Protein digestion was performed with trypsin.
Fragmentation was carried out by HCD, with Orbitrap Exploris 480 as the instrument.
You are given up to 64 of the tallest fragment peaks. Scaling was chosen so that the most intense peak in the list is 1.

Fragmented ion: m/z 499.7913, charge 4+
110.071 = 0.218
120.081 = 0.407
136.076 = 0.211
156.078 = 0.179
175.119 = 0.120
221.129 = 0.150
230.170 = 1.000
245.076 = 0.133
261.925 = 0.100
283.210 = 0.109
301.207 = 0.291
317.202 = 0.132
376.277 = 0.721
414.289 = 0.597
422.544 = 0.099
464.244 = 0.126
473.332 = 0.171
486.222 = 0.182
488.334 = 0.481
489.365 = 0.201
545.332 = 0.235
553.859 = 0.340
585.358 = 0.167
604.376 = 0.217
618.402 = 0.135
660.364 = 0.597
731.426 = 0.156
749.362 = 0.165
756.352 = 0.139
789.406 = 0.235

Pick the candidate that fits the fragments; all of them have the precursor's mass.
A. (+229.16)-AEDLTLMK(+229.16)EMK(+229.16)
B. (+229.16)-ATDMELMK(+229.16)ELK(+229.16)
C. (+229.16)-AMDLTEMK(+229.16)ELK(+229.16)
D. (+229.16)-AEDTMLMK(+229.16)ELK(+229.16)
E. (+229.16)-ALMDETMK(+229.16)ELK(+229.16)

The peptide is (+229.16)-ALMDETMK(+229.16)ELK(+229.16) (E).

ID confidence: 99%
Annotated peaks: 376.277 y1 | 489.365 y2 | 618.402 y3 | 488.334 y4^2 | 553.859 y5^2 | 604.376 y6^2 | 301.207 b1 | 414.289 b2 | 545.332 b3 | 660.364 b4 | 789.406 b5 | 245.076 int(DE) | 230.170 tag ion